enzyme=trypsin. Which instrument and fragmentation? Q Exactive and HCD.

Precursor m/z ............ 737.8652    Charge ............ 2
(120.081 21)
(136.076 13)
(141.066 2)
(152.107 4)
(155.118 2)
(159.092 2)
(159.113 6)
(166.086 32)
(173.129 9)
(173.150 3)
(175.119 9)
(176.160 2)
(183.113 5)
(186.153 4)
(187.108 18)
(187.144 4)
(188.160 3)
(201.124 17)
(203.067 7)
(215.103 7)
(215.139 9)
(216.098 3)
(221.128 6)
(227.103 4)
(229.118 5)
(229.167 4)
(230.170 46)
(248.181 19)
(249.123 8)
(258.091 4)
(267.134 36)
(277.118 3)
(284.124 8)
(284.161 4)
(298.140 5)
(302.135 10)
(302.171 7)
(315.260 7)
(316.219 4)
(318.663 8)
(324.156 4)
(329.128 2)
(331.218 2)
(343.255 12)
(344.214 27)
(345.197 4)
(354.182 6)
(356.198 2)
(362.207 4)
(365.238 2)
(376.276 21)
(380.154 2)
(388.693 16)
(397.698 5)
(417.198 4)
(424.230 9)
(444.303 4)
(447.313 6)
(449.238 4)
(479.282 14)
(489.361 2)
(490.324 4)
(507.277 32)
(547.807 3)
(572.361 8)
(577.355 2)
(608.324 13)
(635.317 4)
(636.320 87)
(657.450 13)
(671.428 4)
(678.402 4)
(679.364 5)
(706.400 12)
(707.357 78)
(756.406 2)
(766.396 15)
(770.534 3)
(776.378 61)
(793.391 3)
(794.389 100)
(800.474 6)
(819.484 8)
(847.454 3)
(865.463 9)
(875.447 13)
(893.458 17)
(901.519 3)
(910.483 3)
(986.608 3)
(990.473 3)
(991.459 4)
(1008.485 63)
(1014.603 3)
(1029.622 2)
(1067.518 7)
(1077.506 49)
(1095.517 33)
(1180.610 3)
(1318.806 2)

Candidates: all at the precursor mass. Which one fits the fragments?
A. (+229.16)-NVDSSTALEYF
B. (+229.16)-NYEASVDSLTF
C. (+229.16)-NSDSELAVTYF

Answer B: (+229.16)-NYEASVDSLTF. Match counts for b and y ions: 2 for A, 10 for B and 3 for C.

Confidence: 99%
Peak labels: [(120.081, "immonium F"), (136.076, "immonium Y"), (159.113, "int(SV-CO)"), (166.086, "y1"), (173.129, "int(SL-CO)"), (183.113, "int(SL-H2O)"), (187.108, "int(SV)"), (187.144, "int(LT-CO)"), (201.124, "int(SL)"), (203.067, "int(DS)"), (215.103, "int(VD)"), (215.139, "int(LT)"), (230.170, "intact tag"), (249.123, "y2-H2O"), (267.134, "y2"), (284.124, "int(SVD-H2O)"), (284.161, "int(SLT-H2O)"), (302.135, "int(SVD)"), (302.171, "int(SLT)"), (316.219, "a1"), (344.214, "b1"), (362.207, "y3-H2O"), (417.198, "int(DSLT)"), (449.238, "y4-H2O"), (479.282, "a2"), (507.277, "b2"), (608.324, "a3"), (636.320, "b3"), (679.364, "a4"), (707.357, "b4"), (766.396, "a5"), (776.378, "b5-H2O"), (794.389, "b5"), (865.463, "a6"), (875.447, "b6-H2O"), (893.458, "b6"), (990.473, "b7-H2O"), (991.459, "b7-NH3"), (1008.485, "b7"), (1067.518, "a8"), (1077.506, "b8-H2O"), (1095.517, "b8")]